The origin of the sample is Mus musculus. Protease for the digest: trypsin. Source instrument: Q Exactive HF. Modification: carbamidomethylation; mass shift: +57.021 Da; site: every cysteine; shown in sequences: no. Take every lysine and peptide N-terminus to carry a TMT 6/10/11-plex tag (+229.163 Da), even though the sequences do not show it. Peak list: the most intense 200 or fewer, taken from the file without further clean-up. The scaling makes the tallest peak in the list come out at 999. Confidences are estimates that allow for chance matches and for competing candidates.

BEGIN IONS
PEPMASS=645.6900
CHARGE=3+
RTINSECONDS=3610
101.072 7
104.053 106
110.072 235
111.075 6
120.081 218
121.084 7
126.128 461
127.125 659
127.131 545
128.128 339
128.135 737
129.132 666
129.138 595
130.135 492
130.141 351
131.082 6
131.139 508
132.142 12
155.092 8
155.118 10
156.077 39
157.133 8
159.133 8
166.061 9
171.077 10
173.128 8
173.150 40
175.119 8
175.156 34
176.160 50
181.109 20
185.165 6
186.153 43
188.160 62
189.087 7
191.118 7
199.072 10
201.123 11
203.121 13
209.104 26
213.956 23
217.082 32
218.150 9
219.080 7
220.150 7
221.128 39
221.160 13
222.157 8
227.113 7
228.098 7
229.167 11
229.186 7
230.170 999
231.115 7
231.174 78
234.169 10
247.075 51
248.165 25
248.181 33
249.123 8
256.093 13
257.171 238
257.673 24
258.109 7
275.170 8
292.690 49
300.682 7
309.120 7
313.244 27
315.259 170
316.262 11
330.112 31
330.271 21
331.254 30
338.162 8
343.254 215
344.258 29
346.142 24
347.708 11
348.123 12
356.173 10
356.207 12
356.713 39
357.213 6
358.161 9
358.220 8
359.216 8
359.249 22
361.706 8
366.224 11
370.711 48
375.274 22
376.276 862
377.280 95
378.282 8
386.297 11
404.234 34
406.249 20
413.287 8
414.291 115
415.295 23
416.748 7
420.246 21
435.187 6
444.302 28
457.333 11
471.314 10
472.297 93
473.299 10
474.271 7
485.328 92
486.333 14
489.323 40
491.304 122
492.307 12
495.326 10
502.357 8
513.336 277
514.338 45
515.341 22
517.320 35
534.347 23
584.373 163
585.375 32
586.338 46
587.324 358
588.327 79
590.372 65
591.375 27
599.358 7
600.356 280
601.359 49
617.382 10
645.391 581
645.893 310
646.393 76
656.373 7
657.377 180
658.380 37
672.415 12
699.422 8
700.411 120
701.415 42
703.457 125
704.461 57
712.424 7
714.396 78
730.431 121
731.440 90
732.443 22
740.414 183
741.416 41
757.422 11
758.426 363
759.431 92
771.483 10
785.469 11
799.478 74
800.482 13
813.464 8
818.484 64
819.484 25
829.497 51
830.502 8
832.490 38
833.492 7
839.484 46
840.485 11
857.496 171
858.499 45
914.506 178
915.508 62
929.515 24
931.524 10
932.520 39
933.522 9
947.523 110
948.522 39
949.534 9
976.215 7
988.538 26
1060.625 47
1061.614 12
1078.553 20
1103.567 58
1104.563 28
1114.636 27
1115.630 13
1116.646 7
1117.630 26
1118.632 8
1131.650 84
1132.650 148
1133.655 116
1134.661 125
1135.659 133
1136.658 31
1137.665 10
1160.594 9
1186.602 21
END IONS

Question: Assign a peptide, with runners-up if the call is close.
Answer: LAADGTVMN(deam)TFAHK
Certainty: 0.99
Other contenders: none found

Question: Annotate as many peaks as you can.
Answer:
- 376.28: y1 +K
- 513.34: y2 +H
- 257.17: y2²⁺
- 584.37: y3 +A
- 292.69: y3²⁺
- 366.22: y4²⁺ +F
- 832.49: y5 +T
- 416.75: y5²⁺
- 947.52: y6 +N(deam)
- 1078.55: y7 +M
- 343.25: b1 +L
- 414.29: b2 +A
- 485.33: b3 +A
- 600.36: b4 +D
- 657.38: b5 +G
- 758.43: b6 +T
- 857.50: b7 +V
- 988.54: b8 +M
- 1103.57: b9 +N(deam)
- 359.25: y1-NH3
- 495.33: y2-H2O
- 1160.59: y8-NH3
- 740.41: b6-H2O
- 839.48: b7-H2O
- 1186.60: b10-H2O
- 315.26: a1
- 386.30: a2
- 457.33: a3
- 730.43: a6
- 829.50: a7
- 173.13: internal TV-CO
- 181.11: internal AH-CO
- 189.09: internal N(deam)T-CO
- 199.07: internal N(deam)T-H2O
- 201.12: internal TV
- 203.12: internal VM-CO
- 209.10: internal AH
- 217.08: internal N(deam)T
- 219.08: internal MN(deam)-CO
- 221.13: internal TF-CO
- 231.12: internal VM
- 247.08: internal MN(deam)
- 249.12: internal TF
- 258.11: internal AAD
- 330.11: internal MN(deam)T-H2O
- 346.14: internal VMN(deam)
- 348.12: internal MN(deam)T
- 356.17: internal FAH
- 435.19: internal N(deam)TFA
- 104.05: imm(M)
- 110.07: imm(H)
- 120.08: imm(F)
- 230.17: cleaved tag
- 126.13: tag reporter
- 127.13: tag reporter
- 127.13: tag reporter
- 128.13: tag reporter
- 128.14: tag reporter
- 129.13: tag reporter
- 129.14: tag reporter
- 130.14: tag reporter
- 130.14: tag reporter
- 131.14: tag reporter
- 111.08: imm(H) 13C
- 121.08: imm(F) 13C
- 132.14: tag reporter 13C
- 231.17: cleaved tag 13C
- 257.67: y2²⁺ 13C
- 316.26: a1 13C
- 344.26: b1 13C
- 377.28: y1 13C
- 378.28: y1 13C2
- 415.30: b2 13C
- 486.33: b3 13C
- 514.34: y2 13C
- 515.34: y2 13C2
- 585.38: y3 13C
- 601.36: b4 13C
- 658.38: b5 13C
- 731.44: a6 13C
- 732.44: a6 13C2
- 741.42: b6-H2O 13C
- 759.43: b6 13C
- 830.50: a7 13C
- 833.49: y5 13C
- 840.49: b7-H2O 13C
- 858.50: b7 13C
- 948.52: y6 13C
- 1104.56: b9 13C